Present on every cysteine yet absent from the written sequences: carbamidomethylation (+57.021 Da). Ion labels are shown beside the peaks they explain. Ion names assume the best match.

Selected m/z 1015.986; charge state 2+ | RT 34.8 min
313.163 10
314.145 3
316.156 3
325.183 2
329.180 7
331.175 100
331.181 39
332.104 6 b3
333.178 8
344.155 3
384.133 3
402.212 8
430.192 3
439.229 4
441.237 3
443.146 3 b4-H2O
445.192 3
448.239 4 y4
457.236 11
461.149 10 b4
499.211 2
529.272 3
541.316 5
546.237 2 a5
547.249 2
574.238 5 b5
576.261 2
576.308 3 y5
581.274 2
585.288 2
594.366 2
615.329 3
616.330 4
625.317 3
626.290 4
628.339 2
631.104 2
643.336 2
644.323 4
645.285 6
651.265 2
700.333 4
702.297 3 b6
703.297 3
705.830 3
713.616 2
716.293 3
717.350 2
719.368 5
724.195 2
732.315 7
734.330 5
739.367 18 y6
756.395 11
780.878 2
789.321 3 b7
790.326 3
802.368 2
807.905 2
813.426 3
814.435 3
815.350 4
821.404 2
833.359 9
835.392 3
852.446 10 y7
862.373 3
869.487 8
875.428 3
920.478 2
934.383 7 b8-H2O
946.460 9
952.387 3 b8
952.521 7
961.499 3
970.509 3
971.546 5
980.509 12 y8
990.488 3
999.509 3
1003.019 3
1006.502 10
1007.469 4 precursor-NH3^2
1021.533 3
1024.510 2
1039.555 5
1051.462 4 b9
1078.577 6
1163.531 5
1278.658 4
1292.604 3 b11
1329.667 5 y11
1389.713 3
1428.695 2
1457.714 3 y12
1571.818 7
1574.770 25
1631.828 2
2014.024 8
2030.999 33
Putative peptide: SDEEIQSYVQLYQDSVK, probability 99%
PTMs: none
Calculated mass: 2029.9480 Da
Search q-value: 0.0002

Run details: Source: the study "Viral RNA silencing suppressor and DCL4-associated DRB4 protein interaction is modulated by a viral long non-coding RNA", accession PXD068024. The biological source of the sample is Nicotiana benthamiana. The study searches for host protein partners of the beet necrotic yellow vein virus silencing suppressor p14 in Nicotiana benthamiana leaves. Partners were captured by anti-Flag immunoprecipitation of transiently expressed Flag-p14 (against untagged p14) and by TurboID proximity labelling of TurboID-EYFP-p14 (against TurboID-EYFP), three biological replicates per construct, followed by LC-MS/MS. The sample: material: leaf; treatment: TurboID-EYFP-p14 (bait); extract: streptavidin enrichment of biotinylated proteins; dose: 200 µM biotin; time: 40 h post-infiltration plus 6 h biotin; method: timsTOF Pro 2, DDA. Proteins were proteolysed with trypsin.